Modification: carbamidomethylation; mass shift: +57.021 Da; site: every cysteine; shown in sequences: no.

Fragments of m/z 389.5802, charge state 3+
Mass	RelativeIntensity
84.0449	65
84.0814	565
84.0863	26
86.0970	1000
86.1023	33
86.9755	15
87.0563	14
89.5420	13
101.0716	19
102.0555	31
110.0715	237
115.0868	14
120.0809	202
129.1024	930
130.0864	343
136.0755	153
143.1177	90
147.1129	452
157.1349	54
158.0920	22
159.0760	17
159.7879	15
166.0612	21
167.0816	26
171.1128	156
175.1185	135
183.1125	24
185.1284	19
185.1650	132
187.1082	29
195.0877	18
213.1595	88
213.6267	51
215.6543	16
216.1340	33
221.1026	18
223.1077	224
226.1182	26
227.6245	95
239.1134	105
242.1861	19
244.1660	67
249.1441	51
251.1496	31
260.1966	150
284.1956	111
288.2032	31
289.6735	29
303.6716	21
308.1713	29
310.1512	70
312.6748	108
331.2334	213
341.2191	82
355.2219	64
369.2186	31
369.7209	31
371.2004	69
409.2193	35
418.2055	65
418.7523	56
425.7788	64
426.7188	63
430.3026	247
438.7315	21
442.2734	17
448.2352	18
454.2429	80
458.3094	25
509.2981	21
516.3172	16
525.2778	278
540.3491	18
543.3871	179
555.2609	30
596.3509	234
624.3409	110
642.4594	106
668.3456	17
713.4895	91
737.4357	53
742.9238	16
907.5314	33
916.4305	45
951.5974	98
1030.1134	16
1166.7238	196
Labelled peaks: imm K-NH3 at 84.0814, imm L/I at 86.0970, imm H at 110.0715, y1-H2O at 129.1024, y1-NH3 at 130.0864, int. AV-CO at 143.1177, y1 at 147.1129, int. AL-CO at 157.1349, int. AV at 171.1128, int. AL at 185.1284, int. VI-CO at 185.1650, int. VI at 213.1595, y4^2 at 215.6543, b2 at 216.1340, int. TH-H2O at 221.1026, b4^2 at 227.6245, int. TH at 239.1134, y2-H2O at 242.1861, y2 at 260.1966, int. AVI at 284.1956, b6-H2O^2 at 303.6716, int. HAV at 308.1713, int. THA at 310.1512, b6^2 at 312.6748, y3 at 331.2334, b7^2 at 369.2186, int. THAV at 409.2193, b8^2 at 418.7523, y8^2 at 425.7788, y4 at 430.3026, b4 at 454.2429, b5 at 525.2778, y10^2 at 540.3491, y5 at 543.3871, a6 at 596.3509, b6 at 624.3409, y6 at 642.4594, y7 at 713.4895, b7 at 737.4357, b9 at 907.5314, y9 at 951.5974, precursor at 1166.7238
Peptide call: SKTHAVIVALK (confidence 99%)
Theoretical neutral mass: 1165.7183 Da; Explained intensity: 77%; Bonds covered: 10 of 10

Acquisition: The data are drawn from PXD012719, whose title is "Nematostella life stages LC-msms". Material from Nematostella vectensis was analysed. Proteolytic enzyme: trypsin. The measurements were made on Q Exactive. Multiply charged fragments may be listed at their singly charged m/z, since the data were charge-deconvoluted.